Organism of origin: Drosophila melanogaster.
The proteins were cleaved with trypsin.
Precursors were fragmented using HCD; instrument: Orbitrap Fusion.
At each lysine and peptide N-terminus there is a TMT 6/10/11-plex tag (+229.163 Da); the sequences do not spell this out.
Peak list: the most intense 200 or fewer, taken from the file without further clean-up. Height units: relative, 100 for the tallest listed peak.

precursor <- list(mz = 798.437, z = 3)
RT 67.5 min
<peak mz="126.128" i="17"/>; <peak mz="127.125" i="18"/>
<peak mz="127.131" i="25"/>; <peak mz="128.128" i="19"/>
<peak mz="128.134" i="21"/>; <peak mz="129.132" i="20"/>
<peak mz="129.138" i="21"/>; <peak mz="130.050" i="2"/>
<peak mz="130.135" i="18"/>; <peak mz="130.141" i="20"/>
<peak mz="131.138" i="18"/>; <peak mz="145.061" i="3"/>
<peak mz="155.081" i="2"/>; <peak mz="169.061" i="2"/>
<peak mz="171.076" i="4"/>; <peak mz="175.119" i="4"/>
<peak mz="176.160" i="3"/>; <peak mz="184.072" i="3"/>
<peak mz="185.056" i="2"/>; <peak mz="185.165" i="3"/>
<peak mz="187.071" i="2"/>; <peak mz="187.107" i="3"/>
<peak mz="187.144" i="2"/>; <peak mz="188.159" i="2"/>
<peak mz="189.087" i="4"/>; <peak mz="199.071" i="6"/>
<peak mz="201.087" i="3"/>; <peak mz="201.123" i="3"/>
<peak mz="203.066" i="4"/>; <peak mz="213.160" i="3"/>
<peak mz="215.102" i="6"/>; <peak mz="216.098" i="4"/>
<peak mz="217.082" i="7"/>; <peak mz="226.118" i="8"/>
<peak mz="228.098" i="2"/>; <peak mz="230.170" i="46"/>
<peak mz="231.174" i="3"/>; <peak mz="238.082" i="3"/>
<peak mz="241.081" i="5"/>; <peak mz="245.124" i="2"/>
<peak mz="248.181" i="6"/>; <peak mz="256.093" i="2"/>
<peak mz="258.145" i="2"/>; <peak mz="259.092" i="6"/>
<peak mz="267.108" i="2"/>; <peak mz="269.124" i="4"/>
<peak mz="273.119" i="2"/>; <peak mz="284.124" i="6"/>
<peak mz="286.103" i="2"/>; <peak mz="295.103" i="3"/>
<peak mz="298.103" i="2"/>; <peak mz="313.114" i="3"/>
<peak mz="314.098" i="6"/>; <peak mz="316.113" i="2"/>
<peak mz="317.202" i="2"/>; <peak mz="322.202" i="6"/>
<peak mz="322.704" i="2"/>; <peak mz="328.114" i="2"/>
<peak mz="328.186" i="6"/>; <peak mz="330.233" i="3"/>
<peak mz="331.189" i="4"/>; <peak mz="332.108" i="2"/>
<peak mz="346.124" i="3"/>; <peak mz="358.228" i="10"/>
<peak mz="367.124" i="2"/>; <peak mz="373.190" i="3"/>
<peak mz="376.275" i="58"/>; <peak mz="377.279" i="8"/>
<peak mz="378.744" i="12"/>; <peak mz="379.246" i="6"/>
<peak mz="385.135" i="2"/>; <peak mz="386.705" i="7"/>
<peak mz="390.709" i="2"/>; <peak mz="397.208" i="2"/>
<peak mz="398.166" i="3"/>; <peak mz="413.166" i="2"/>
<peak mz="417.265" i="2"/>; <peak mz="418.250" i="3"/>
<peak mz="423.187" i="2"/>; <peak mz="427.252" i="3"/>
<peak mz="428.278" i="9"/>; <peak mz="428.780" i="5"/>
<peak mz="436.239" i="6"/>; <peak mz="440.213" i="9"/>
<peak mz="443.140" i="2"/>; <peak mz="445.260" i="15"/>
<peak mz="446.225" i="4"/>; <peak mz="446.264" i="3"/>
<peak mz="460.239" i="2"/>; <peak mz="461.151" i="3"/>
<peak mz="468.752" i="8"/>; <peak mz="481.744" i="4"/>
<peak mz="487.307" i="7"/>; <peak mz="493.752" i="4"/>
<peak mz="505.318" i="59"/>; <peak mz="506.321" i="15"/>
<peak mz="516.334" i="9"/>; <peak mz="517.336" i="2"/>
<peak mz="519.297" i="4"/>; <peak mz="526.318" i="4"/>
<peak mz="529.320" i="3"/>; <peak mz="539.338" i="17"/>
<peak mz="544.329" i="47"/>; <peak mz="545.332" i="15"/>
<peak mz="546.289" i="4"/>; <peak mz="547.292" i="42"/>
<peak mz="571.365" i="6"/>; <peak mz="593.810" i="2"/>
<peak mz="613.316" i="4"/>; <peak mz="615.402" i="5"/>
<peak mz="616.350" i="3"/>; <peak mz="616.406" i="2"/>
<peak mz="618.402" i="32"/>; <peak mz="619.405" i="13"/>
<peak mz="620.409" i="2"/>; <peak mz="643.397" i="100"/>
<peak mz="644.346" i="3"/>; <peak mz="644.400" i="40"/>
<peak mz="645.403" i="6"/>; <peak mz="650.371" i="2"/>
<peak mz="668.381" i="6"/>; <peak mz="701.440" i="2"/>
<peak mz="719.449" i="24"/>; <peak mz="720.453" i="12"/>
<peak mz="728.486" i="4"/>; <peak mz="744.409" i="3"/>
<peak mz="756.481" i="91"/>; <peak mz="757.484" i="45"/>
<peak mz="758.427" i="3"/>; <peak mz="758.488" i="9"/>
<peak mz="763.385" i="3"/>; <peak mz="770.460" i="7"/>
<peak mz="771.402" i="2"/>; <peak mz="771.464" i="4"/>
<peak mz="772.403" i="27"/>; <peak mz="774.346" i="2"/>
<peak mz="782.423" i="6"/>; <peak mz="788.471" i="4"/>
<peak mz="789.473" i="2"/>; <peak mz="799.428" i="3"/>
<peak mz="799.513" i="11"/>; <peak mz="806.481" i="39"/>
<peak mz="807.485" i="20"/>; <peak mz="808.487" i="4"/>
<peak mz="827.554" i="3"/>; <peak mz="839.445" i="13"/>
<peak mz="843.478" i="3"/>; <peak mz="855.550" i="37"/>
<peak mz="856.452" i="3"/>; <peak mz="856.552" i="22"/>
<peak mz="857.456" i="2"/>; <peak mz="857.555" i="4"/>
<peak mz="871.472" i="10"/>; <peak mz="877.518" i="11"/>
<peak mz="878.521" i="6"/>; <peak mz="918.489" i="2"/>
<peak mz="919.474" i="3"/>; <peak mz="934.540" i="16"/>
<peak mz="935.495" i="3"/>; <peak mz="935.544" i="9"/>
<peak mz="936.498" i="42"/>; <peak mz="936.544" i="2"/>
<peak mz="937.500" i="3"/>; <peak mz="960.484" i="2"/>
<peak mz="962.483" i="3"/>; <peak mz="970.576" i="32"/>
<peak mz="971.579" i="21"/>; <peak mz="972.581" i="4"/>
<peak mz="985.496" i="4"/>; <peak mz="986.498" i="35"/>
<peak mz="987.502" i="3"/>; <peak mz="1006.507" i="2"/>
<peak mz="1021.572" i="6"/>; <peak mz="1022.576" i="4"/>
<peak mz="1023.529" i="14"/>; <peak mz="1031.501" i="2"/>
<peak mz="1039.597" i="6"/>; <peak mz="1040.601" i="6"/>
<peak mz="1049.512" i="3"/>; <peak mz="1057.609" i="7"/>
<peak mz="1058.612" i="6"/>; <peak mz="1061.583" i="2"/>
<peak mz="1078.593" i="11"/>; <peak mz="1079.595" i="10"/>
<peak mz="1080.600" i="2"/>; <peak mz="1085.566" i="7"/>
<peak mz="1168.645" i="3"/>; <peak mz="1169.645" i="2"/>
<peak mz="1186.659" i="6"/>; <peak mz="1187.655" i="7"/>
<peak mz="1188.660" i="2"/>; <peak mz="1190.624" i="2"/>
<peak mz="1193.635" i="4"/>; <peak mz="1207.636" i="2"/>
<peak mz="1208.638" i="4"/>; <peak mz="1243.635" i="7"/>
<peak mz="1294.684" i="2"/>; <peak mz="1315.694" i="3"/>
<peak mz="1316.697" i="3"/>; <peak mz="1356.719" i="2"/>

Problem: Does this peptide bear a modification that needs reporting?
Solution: No, there is none to report.

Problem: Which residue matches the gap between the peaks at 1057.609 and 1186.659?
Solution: The gap comes to 129.050. The residue that fits is glutamate (E), residue mass 129.043.

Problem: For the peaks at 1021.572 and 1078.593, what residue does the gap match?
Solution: Observed difference: 57.021. Matching residue: glycine (G). Residue mass: 57.021.

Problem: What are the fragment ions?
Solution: 376.28 is y1+ +K; 505.32 is y2+ +E; 618.40 is y3+ +L; 719.45 is y4+ +T; 806.48 is y5+ +S; 877.52 is y6+ +A; 934.54 is y7+ +G; 1021.57 is y8+ +S; 1078.59 is y9+ +G; 1207.64 is y10+ +E; 358.23 is b1+ +Q; 445.26 is b2+ +S; 544.33 is b3+ +V; 643.40 is b4+ +V; 756.48 is b5+ +L; 855.55 is b6+ +V; 970.58 is b7+ +D; 1057.61 is b8+ +S; 1186.66 is b9+ +E; 1315.69 is b10+ +E; 487.31 is y2-H2O+; 701.44 is y4-H2O+; 788.47 is y5-H2O+; 427.25 is b2-H2O+; 526.32 is b3-H2O+; 1039.60 is b8-H2O+; 1168.65 is b9-H2O+; 330.23 is a1+; 417.27 is a2+; 516.33 is a3+; 615.40 is a4+; 728.49 is a5+; 827.55 is a6+; 145.06 is internal GS; 169.06 is internal EG-H2O; 171.08 is internal ST-H2O; 185.06 is internal DS-H2O; 185.17 is internal VL-CO; 187.07 is internal EG; 187.11 is internal SV; 189.09 is internal ST; 199.07 is internal SE-H2O; 203.07 is internal DS; 213.16 is internal VL; 215.10 is internal VD; 216.10 is internal SGA; 217.08 is internal SE; 241.08 is internal EE-H2O; 259.09 is internal EE; 273.12 is internal GSGA; 298.10 is internal EEG-H2O; 314.10 is internal DSE-H2O; 316.11 is internal EEG; 328.11 is internal SEE-H2O; 328.19 is internal LVD; 332.11 is internal DSE; 346.12 is internal SEE; 461.15 is internal DSEE; 230.17 is intact tag; 126.13 is reporter ion; 127.13 is reporter ion; 127.13 is reporter ion; 128.13 is reporter ion; 128.13 is reporter ion; 129.13 is reporter ion; 129.14 is reporter ion; 130.14 is reporter ion; 130.14 is reporter ion; 131.14 is reporter ion; 231.17 is intact tag isotope; 377.28 is y1+ isotope; 446.26 is b2+ isotope; 506.32 is y2+ isotope; 517.34 is a3+ isotope; 545.33 is b3+ isotope; 616.41 is a4+ isotope; 619.41 is y3+ isotope; 620.41 is y3+ 2nd isotope; 644.40 is b4+ isotope; 645.40 is b4+ 2nd isotope; 720.45 is y4+ isotope; 757.48 is b5+ isotope; 758.49 is b5+ 2nd isotope; 789.47 is y5-H2O+ isotope; 807.49 is y5+ isotope; 808.49 is y5+ 2nd isotope; 856.55 is b6+ isotope; 857.56 is b6+ 2nd isotope; 878.52 is y6+ isotope; 935.54 is y7+ isotope; 936.54 is y7+ 2nd isotope; 971.58 is b7+ isotope; 972.58 is b7+ 2nd isotope; 1022.58 is y8+ isotope; 1040.60 is b8-H2O+ isotope; 1058.61 is b8+ isotope; 1079.60 is y9+ isotope; 1080.60 is y9+ 2nd isotope; 1169.65 is b9-H2O+ isotope; 1187.66 is b9+ isotope; 1188.66 is b9+ 2nd isotope; 1316.70 is b10+ isotope

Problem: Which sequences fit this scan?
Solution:
  QSVVLVDSEEGSGASTLEK (confidence 0.90)

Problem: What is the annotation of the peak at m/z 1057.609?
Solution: That's b8+ at m/z 1057.609, in other words the first 8 residues (QSVVLVDS), charge 1+.